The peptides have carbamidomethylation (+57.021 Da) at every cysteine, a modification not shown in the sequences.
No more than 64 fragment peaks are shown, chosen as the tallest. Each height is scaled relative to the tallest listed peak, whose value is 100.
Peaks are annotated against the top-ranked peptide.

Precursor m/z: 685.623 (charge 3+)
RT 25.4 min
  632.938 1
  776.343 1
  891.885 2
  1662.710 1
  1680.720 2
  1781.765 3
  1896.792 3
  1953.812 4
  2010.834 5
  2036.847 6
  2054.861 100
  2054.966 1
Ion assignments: 632.938 is y18+++, 1662.710 is y16-H2O, 1680.720 is y16, 1781.765 is y17, 1896.792 is y18, 1953.812 is y19, 2054.861 is precursor
Likeliest peptide: TGDTEGGAVQGTYGLNYGEK plus a calcium ion in place of two protons (+37.947 Da), site not determined (40%)
Precursor neutral mass: 2053.847 Da

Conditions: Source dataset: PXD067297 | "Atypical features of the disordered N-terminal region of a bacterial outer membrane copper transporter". The sample analysed here came from Caulobacter vibrioides NA1000. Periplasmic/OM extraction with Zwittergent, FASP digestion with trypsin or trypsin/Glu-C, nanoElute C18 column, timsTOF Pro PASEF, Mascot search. Recorded for this sample: strain: NA1000; medium: PYE. Digestion of the proteins employed trypsin. Data were collected on timsTOF Pro.